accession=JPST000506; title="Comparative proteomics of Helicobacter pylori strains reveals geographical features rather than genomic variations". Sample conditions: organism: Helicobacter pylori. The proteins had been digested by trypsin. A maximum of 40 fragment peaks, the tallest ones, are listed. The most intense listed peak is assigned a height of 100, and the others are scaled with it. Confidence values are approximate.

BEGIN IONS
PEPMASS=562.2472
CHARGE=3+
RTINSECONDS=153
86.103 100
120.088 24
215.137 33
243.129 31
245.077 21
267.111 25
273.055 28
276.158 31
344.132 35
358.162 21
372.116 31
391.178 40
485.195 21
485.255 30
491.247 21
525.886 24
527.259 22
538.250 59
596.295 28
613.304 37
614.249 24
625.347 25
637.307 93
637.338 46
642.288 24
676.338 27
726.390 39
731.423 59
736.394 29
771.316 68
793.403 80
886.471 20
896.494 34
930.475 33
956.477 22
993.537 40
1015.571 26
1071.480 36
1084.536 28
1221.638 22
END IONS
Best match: C[Pyro-carbamidomethyl]EVLEDYGVVFDEK
Est. probability: 75%
Other possibilities: none
Measured neutral mass: 1683.720 Da
Assigned peaks:
y2 276.158
y3 391.178
y4 538.250
y5 637.307
y6 736.394
y7 793.403
y8 956.477
y9 1071.480
b2 273.055
b3 372.116
b5 614.249
a3 344.132
internal-LED 358.162